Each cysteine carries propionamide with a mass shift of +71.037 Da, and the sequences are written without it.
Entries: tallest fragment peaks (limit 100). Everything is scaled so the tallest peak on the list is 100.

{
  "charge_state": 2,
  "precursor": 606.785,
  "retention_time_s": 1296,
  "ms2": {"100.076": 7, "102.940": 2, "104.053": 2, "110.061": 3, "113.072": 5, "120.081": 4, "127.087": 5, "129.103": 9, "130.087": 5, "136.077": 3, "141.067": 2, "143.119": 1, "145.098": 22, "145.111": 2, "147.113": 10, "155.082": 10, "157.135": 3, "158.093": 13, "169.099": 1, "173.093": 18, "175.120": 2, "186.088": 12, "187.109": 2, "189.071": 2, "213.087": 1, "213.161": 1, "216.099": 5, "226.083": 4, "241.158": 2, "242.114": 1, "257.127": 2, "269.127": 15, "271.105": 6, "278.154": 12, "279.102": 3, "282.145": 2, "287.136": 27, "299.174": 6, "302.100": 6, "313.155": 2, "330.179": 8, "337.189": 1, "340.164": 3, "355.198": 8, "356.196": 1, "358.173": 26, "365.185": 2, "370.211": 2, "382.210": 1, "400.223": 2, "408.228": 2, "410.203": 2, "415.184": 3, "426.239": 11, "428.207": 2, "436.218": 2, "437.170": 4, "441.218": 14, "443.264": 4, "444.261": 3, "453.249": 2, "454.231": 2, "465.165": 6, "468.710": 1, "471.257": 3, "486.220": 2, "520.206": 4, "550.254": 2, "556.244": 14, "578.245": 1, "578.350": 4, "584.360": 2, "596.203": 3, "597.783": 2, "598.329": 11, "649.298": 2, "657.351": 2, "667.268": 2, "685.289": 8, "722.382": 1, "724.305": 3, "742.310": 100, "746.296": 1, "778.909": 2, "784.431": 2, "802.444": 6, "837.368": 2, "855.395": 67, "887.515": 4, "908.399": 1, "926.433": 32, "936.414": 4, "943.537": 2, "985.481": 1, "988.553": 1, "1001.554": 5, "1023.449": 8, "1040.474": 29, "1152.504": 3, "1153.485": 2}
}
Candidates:
1. ATNALGEDYMK (99%)
Chemical formula: C51H81N13O19S | Explained intensity: 74% | Bonds covered: 9 of 10 | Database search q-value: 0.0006 | From protein: Adenylylsulfate reductase subunit A (SAMN02745219_03058, A0A1M6L506) | Measured neutral mass: 1211.555 Da
Matched peaks:
- 147.113: y1
- 278.154: y2
- 441.218: y3
- 556.244: y4
- 685.289: y5
- 742.310: y6
- 855.395: y7
- 926.433: y8
- 1040.474: y9
- 173.093: b2
- 287.136: b3
- 358.173: b4
- 471.257: b5
- 129.103: y1-H2O
- 130.087: y1-NH3
- 724.305: y6-H2O
- 1023.449: y9-NH3
- 155.082: b2-H2O
- 269.127: b3-H2O
- 340.164: b4-H2O
- 453.249: b5-H2O
- 454.231: b5-NH3
- 145.098: a2
- 330.179: a4
- 443.264: a5
- 597.783: p-H2O^2+
- 158.093: int NA-CO
- 186.088: int NA
- 216.099: int TN
- 299.174: int NAL
- 302.100: int GED
- 356.196: int NALG
- 400.223: int TNAL
- 415.184: int LGED
- 465.165: int GEDY
- 104.053: M immonium
- 136.077: Y immonium

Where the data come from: Sample species: Desulfofundulus sp. TPOSR. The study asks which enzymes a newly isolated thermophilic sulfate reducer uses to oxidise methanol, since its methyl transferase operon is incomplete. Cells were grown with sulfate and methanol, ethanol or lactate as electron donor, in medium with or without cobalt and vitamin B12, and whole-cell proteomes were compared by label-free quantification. Recorded for this sample: strain: TPOSR (DSM 110707); genome: GCF_011393055.1; material: cells; treatment: lactate (20 mM) as electron donor; time: mid-exponential phase. The protease used was trypsin. Run on Orbitrap Exploris 480, fragmented with HCD.